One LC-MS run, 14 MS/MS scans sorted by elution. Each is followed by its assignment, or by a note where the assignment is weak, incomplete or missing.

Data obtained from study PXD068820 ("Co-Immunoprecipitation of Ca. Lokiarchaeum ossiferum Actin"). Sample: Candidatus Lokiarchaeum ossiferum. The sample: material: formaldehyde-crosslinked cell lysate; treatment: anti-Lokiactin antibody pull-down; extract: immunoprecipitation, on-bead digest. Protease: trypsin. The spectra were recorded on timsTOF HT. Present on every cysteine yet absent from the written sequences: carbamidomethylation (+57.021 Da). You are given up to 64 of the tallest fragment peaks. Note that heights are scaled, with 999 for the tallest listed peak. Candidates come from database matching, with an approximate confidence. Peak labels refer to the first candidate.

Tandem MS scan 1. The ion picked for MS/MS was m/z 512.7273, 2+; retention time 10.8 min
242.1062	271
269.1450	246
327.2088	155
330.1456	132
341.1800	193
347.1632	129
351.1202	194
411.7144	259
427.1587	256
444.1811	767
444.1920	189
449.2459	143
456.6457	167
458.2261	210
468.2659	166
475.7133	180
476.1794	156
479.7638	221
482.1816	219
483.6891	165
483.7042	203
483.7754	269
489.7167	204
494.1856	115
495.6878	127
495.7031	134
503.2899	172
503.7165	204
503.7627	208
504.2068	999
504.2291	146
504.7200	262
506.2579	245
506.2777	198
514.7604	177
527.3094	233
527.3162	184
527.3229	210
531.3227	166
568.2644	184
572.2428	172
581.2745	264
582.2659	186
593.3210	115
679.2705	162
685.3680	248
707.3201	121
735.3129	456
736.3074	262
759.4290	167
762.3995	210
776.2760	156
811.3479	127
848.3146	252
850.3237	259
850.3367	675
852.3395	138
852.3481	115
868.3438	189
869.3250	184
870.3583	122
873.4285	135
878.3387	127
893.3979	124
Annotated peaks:
  427.1587 b4-NH3
  444.1811 b4
  503.7165 parent-H2O++
  504.2068 parent-NH3++
  572.2428 b6
  581.2745 y5
  679.2705 y6-NH3
  735.3129 b7
  850.3367 b8
  868.3438 y8
Assignment: RGDDAGYDR
How sure: fairly high, 95%
PTMs: none
Source protein: Proteasome subunit alpha (NEF87_003031, A0ABY6HTK3)
Position in protein: 4-12
Organism: Candidatus Lokiarchaeum

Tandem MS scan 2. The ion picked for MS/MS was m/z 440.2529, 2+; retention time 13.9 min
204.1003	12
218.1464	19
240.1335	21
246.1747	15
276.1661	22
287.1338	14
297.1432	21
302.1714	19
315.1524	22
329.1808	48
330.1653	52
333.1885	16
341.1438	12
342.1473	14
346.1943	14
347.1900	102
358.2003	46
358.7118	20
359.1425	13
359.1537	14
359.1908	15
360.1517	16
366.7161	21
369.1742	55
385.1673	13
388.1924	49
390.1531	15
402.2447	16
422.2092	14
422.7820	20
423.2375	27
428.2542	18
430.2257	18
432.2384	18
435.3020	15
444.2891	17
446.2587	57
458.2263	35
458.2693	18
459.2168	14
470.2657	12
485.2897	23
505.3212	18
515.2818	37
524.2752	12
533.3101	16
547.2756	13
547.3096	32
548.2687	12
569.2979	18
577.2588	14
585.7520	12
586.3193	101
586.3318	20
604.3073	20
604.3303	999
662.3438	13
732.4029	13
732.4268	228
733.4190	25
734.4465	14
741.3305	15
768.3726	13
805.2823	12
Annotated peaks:
  218.1464 y2
  276.1661 b2
  329.1808 y3-H2O
  330.1653 y3-NH3
  333.1885 b3
  347.1900 y3
  358.2003 y7-NH3++
  366.7161 y7++
  428.2542 y4-H2O
  446.2587 y4
  533.3101 b5
  547.3096 y5
  586.3193 y6-H2O
  604.3303 y6
  662.3438 b6
  732.4268 y7
Assignment: FKGTVEAK
How sure: high, 99%
PTMs: none
Source protein: glyceraldehyde-3-phosphate dehydrogenase (NAD(P)(+)) (phosphorylating) (NEF87_004364, A0ABY6HZS9)
Position in protein: 54-61
Organism: Candidatus Lokiarchaeum

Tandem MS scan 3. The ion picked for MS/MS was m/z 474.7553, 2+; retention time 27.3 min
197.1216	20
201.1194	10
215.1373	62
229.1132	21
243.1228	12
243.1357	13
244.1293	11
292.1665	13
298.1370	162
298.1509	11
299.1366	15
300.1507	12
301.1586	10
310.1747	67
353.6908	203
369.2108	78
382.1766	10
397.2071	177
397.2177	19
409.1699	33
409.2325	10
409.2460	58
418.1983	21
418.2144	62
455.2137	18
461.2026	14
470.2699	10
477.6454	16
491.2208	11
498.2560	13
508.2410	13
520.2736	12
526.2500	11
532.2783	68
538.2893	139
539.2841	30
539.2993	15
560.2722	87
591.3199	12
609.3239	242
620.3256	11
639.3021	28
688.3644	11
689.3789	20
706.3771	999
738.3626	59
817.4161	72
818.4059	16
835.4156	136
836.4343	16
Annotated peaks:
  215.1373 a2
  243.1357 b2
  292.1665 y2-H2O
  298.1370 internal EPA
  310.1747 y2
  353.6908 y6++
  397.2071 internal PAEV
  409.2460 y3
  418.2144 y7++
  520.2736 y4-H2O
  538.2893 y4
  560.2722 internal PAEVY
  591.3199 y5-H2O
  609.3239 y5
  688.3644 y6-H2O
  706.3771 y6
  817.4161 y7-H2O
  818.4059 y7-NH3
  835.4156 y7
Assignment: LEPAEVYK
How sure: high, 99%
PTMs: none
Source protein: Elongation factor 2 (NEF87_001175, A0ABY6HN09)
Position in protein: 166-173
Organism: Candidatus Lokiarchaeum

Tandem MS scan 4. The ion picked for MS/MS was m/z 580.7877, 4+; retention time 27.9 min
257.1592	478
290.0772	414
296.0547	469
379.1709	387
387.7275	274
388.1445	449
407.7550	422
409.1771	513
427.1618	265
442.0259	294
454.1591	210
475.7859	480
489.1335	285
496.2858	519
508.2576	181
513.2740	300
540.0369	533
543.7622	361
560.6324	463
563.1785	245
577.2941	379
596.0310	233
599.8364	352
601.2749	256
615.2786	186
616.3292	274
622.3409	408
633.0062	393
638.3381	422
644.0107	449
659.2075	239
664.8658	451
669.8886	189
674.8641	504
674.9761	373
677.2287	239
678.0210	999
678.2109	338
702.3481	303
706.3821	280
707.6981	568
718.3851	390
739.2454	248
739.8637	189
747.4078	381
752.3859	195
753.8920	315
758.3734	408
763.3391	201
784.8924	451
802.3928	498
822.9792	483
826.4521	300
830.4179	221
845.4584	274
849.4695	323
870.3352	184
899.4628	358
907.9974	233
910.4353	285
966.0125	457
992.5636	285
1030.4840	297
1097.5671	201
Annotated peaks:
  257.1592 y3-H2O
  290.0772 b2
  563.1785 b5
  644.0107 y19+++
  659.2075 b6-H2O
  677.2287 b6
  802.3928 b15++
  830.4179 y8
  870.3352 b8-NH3
  899.4628 y18-NH3++
  907.9974 y18++
  910.4353 b17-H2O++
Assignment: CETDGNPLIHKPGALSM(+15.99)AHAGK
How sure: fairly high, 90%
PTMs: oxidation on M17
Source protein: peptidylprolyl isomerase (NEF87_002066, A0ABY6HTA6)
Position in protein: 73-94
Organism: Candidatus Lokiarchaeum

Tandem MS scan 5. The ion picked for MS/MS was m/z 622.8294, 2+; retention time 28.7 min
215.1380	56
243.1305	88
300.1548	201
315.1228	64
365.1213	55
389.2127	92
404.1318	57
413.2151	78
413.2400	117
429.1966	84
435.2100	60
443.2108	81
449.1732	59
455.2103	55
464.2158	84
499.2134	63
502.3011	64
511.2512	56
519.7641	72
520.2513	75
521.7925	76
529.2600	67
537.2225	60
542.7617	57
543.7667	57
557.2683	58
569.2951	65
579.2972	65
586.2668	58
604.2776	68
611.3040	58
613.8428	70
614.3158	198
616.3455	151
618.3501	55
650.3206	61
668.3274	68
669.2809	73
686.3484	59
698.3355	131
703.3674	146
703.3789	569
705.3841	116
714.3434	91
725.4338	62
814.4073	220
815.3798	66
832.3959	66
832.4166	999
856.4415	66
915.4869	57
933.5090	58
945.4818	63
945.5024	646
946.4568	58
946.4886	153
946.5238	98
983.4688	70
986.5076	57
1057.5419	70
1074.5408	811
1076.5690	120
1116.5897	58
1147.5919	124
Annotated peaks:
  300.1548 b3
  389.2127 y3
  413.2400 b4
  502.3011 y4
  529.2600 y9-NH3++
  611.3040 b6-H2O
  614.3158 parent-NH3++
  616.3455 y5
  686.3484 y6-NH3
  703.3789 y6
  814.4073 y7-H2O
  815.3798 y7-NH3
  832.4166 y7
  856.4415 b8
  945.5024 y8
  1074.5408 y9
Assignment: AVELESNLQNK
How sure: high, 99%
PTMs: none
Source protein: Ribonuclease FAU-1 (NEF87_004668, A0ABY6HXX9)
Position in protein: 408-418
Organism: Candidatus Lokiarchaeum

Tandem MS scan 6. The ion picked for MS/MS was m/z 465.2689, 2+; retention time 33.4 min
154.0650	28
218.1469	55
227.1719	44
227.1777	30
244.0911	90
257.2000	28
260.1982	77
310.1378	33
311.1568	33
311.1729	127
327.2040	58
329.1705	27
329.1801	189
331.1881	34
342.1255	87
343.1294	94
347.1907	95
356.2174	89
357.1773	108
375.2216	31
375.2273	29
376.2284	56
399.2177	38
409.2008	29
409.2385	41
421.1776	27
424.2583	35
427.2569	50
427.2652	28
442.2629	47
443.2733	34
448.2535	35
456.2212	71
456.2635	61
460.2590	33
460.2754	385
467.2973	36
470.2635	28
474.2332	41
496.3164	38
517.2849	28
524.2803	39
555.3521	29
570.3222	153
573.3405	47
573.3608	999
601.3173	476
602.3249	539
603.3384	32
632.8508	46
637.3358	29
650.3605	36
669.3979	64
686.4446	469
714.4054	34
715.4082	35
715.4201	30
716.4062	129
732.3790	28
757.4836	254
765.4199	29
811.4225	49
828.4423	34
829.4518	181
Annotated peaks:
  218.1469 y2
  244.0911 b3
  329.1801 y3-H2O
  347.1907 y3
  356.2174 internal LIE
  357.1773 b4
  427.2569 internal LIEA
  442.2629 y4-H2O
  456.2635 parent-H2O++
  460.2754 y4
  470.2635 b5
  555.3521 y5-H2O
  573.3608 y5
  686.4446 y6
  757.4836 y7
  765.4199 b8-H2O
Assignment: GDAILIEAK
How sure: high, 99%
PTMs: none
Source protein: SHSP domain-containing protein (NEF87_001540, A0ABY6HP02)
Position in protein: 57-65
Organism: Candidatus Lokiarchaeum
Likely co-fragmented peptide: VNIPEDLK (2+), giving y2 260.1982, b3 327.2040, y3 375.2216, b4 424.2583, y5 601.3173, y6 714.4054, y7 828.4423

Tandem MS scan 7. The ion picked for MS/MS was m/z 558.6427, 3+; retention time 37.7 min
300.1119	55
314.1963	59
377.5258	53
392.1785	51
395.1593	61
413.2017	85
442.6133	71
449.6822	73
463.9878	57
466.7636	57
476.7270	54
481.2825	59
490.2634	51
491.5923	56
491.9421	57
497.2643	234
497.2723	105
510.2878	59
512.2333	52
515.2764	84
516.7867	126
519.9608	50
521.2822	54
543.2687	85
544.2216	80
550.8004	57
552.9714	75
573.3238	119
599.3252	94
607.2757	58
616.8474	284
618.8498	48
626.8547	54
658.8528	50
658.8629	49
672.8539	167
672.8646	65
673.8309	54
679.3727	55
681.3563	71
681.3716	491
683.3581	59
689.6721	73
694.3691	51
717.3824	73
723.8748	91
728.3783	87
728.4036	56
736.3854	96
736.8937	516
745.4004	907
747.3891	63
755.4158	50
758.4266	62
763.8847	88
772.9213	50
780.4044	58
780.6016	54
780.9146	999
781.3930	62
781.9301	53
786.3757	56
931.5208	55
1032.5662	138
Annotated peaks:
  497.2643 y13+++
  512.2333 b5-NH3
  516.7867 y9++
  552.9714 parent-NH3+++
  573.3238 y10++
  616.8474 y11++
  672.8539 y12-NH3++
  681.3716 y12++
  717.3824 y6
  736.3854 y13-H2O++
  736.8937 y13-NH3++
  745.4004 y13++
  780.9146 y14++
  931.5208 y8
  1032.5662 y9
Assignment: IAQESLTTIGRLDEK
How sure: high, 99%
PTMs: none
Source protein: Uncharacterized protein (NEF87_000065, A0ABY6HJS5)
Position in protein: 40-54
Organism: Candidatus Lokiarchaeum

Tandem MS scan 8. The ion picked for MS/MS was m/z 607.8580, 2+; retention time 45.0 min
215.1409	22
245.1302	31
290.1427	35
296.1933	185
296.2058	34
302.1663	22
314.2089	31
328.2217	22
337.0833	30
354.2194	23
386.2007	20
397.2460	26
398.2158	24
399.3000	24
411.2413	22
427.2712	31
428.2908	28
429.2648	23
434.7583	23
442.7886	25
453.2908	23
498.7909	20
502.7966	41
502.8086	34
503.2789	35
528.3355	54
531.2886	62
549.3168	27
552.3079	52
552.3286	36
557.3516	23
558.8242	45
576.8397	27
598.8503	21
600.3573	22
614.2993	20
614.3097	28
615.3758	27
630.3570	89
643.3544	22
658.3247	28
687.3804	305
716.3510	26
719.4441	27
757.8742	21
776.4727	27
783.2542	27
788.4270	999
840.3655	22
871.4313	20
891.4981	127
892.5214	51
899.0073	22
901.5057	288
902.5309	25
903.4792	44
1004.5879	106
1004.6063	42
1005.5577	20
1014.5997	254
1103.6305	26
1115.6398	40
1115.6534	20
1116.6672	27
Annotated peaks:
  215.1409 internal TL
  290.1427 y2
  296.1933 b3-H2O
  314.2089 b3
  328.2217 internal TLI
  386.2007 y3-NH3
  498.7909 y9-H2O++
  528.3355 b5
  531.2886 y4
  549.3168 y10-H2O++
  598.8503 parent-H2O++
  630.3570 y5
  687.3804 y6
  788.4270 y7
  901.5057 y8
  1014.5997 y9
  1115.6398 y10
Assignment: VTLITGVQLDR
How sure: high, 99%
PTMs: none
Source protein: Glutamyl-tRNA(Gln) amidotransferase subunit E (gatE, A0ABY6HRA0)
Position in protein: 341-351
Organism: Candidatus Lokiarchaeum

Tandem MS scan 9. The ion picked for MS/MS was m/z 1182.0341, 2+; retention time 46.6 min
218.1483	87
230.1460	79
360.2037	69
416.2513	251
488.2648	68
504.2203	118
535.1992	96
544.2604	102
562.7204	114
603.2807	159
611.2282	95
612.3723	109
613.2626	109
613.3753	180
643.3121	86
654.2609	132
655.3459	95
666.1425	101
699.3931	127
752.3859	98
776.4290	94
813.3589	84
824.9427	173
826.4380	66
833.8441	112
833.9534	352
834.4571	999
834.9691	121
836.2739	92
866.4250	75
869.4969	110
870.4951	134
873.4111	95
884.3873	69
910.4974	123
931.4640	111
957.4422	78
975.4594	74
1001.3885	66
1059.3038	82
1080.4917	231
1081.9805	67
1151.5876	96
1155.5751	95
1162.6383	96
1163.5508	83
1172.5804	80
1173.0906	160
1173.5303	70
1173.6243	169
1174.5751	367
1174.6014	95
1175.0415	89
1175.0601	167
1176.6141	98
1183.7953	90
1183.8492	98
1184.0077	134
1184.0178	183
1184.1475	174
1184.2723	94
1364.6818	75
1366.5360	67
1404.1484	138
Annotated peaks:
  230.1460 y2-H2O
  654.2609 b7
  699.3931 y7
  869.4969 y9
Assignment: FGGFGMGGCEPEHMGLSPVPATK
How sure: low, 60%

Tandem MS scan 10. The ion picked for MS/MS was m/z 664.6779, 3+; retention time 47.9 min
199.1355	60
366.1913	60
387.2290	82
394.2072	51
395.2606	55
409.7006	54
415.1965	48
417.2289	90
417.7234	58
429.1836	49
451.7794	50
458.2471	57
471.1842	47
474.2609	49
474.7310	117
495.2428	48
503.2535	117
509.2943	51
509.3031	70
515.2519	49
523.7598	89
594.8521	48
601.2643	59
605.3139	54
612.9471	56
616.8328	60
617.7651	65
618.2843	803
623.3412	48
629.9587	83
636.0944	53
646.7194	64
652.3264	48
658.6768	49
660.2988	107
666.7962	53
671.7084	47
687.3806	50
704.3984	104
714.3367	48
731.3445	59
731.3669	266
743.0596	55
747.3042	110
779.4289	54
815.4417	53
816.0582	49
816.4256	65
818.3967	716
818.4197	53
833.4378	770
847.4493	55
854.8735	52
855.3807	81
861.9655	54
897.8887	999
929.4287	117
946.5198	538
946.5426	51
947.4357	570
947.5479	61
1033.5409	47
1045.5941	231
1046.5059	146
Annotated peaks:
  366.1913 y6++
  409.7006 y7++
  417.2289 b7++
  503.2535 y4
  515.2519 y9-NH3++
  523.7598 y9++
  601.2643 y5-NH3
  618.2843 y5
  658.6768 parent-H2O+++
  687.3806 b6-NH3
  704.3984 b6
  714.3367 y6-NH3
  731.3669 y6
  815.4417 b7-H2O
  816.4256 b7-NH3
  818.3967 y7
  833.4378 b7
  929.4287 y8-H2O
  946.5198 b8
  947.4357 y8
  1045.5941 b9
  1046.5059 y9
Assignment: LKVESFEIVESIDQNNK
How sure: high, 99%
PTMs: none
Source protein: Transcription regulator TrmB N-terminal domain-containing protein (NEF87_000855, A0ABY6HMF9)
Position in protein: 57-73
Organism: Candidatus Lokiarchaeum

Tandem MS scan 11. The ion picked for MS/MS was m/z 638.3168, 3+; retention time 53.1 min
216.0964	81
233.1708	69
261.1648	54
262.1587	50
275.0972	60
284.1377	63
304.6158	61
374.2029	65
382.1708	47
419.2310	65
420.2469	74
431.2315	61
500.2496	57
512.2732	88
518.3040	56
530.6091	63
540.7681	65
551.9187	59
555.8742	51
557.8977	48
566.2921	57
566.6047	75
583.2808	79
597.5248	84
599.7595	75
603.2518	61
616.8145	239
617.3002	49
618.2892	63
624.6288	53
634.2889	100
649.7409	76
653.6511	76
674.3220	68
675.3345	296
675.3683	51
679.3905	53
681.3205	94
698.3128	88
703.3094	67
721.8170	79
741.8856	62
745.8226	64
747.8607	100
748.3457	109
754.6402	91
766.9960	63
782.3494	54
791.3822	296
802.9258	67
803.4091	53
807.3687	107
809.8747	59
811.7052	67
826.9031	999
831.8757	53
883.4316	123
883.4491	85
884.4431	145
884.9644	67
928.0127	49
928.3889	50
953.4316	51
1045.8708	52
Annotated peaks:
  261.1648 b2
  419.2310 b4
  566.2921 b5
  616.8145 y10++
  674.3220 y11++
  681.3205 b6
  747.8607 y12++
  791.3822 y13++
  826.9031 y14++
  883.4316 y15++
Assignment: FLASFDPDRIMVCSVR
How sure: fairly high, 90%
PTMs: only the fixed ones
Source protein: Small ribosomal subunit protein uS2 (rps2, A0ABY6I038)
Position in protein: 90-105
Organism: Candidatus Lokiarchaeum

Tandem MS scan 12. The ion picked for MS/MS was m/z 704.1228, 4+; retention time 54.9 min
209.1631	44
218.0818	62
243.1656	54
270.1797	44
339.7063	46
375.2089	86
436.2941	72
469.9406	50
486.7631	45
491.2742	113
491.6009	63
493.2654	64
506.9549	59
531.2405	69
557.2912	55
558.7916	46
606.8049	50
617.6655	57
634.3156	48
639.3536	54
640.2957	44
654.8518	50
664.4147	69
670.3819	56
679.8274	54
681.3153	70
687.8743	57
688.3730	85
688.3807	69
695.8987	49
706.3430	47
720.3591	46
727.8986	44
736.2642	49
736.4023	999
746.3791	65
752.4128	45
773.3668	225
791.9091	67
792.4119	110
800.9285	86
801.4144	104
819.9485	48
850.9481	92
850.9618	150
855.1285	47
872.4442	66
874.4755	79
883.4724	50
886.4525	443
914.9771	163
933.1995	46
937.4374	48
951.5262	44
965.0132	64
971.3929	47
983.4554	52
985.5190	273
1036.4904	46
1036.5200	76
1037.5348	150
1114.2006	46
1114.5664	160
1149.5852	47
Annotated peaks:
  243.1656 y2-NH3
  436.2941 internal PPKI
  491.2742 y13+++
  493.2654 b9++
  639.3536 y11++
  687.8743 y12++
  688.3730 y12++ isotope
  688.3807 y12++ isotope
  720.3591 b13++
  727.8986 y13-NH3++
  736.4023 y13++
  773.3668 b7
  791.9091 y14-H2O++
  792.4119 y7
  800.9285 y14++
  886.4525 b8
  914.9771 y16++
  985.5190 b9
  1036.5200 y9
  1114.5664 b10
  1149.5852 y10
Assignment: SEGKIEEIVEVEPPKIPM(+15.99)DFAQALK
How sure: fairly high, 90%
PTMs: oxidation on M18
Source protein: ATP citrate synthase (NEF87_000072, A0ABY6HJT3)
Position in protein: 322-346
Organism: Candidatus Lokiarchaeum

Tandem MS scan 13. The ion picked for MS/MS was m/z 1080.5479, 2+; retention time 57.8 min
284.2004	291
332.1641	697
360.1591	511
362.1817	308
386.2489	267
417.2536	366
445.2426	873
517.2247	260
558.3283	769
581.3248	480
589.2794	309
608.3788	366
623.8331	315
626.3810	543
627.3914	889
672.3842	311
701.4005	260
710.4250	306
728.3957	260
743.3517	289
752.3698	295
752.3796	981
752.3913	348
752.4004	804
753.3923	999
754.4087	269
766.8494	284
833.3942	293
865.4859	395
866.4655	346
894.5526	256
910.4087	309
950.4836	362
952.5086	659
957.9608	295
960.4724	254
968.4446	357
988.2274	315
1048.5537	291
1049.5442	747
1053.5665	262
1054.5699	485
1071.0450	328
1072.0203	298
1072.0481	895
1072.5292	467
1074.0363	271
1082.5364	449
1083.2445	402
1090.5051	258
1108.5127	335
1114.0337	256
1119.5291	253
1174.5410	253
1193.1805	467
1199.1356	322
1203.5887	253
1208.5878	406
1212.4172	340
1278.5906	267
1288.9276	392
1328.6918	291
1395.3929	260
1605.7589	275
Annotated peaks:
  332.1641 b3
  417.2536 a4
  445.2426 b4
  558.3283 b5
  581.3248 y5
  608.3788 b6-CH4SO
  672.3842 b6
  752.3913 y7
  865.4859 y8
  950.4836 y17++
  952.5086 y9
  960.4724 b8
  1048.5537 parent-CH4SO++
  1053.5665 y10
  1072.0203 parent-NH3++
  1072.5292 parent-NH3++ isotope
  1090.5051 b9-NH3
  1208.5878 b10
  1278.5906 b11-NH3
  1328.6918 y12
Assignment: LM(+15.99)ALLNCQFTSIGNSVFTK
How sure: high, 99%
PTMs: oxidation on M2
Source protein: Gelsolin-like domain-containing protein (NEF87_004609, A0ABY6HXS0)
Position in protein: 108-126
Organism: Candidatus Lokiarchaeum

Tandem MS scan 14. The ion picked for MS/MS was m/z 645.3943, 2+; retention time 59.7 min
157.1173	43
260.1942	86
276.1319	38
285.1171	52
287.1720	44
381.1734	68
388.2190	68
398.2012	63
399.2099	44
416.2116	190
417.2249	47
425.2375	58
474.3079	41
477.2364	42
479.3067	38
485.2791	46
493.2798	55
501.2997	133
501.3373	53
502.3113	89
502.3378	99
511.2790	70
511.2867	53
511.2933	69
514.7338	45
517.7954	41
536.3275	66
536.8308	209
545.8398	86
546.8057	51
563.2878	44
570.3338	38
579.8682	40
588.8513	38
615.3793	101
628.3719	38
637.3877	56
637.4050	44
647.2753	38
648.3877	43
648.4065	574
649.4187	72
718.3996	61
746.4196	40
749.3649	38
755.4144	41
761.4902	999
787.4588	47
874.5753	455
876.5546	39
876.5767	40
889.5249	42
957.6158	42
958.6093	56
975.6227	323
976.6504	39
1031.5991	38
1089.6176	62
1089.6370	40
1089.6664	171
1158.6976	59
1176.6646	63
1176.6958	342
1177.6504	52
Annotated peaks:
  260.1942 y2
  276.1319 internal FQ
  287.1720 a3
  388.2190 a4
  398.2012 b4-H2O
  416.2116 b4
  479.3067 y8-H2O++
  501.3373 y4
  511.2867 b5-H2O
  536.3275 y9-H2O++
  588.8513 y10++
  648.4065 y5
  761.4902 y6
  874.5753 y7
  957.6158 y8-H2O
  975.6227 y8
  1089.6664 y9
  1176.6958 y10
Assignment: ISNTLLFQIIK
How sure: high, 99%
PTMs: none
Source protein: Methionine aminopeptidase 1, mitochondrial (NEF87_004617, A0ABY6HXT1)
Position in protein: 33-43
Organism: Candidatus Lokiarchaeum